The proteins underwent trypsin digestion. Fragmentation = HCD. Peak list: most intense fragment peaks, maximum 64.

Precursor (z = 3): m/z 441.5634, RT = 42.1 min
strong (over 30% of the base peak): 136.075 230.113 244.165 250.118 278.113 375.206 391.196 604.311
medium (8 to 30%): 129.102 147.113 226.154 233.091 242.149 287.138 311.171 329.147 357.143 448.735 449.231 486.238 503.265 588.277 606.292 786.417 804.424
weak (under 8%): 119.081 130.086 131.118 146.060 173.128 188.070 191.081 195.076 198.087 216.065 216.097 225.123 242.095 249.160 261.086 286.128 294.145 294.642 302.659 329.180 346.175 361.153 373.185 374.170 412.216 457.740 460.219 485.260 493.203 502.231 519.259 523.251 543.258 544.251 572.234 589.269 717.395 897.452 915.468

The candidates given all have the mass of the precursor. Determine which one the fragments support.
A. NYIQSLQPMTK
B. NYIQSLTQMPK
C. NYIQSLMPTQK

B; NYIQSLTQMPK. A count of matched b and y ions gives 9 for A, 12 for B and 9 for C.

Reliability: 99%
What each peak is: 129.102 y1-H2O; 130.086 y1-NH3; 136.075 imm. Y; 147.113 y1; 198.087 internal QS-H2O; 216.097 internal QS; 226.154 y2-H2O; 230.113 internal TQ; 242.149 internal IQ; 244.165 y2; 250.118 a2; 261.086 b2-NH3; 278.113 b2; 294.145 y5-NH3++; 302.659 y5++; 311.171 internal IQS-H2O; 329.180 internal IQS; 361.153 internal TQM; 373.185 b3-H2O; 374.170 b3-NH3; 375.206 y3; 391.196 b3; 457.740 y8-H2O++; 486.238 y4-NH3; 502.231 b4-NH3; 503.265 y4; 519.259 b4; 588.277 b5-H2O; 604.311 y5; 606.292 b5; 717.395 y6; 786.417 y7-H2O; 804.424 y7; 915.468 y8-NH3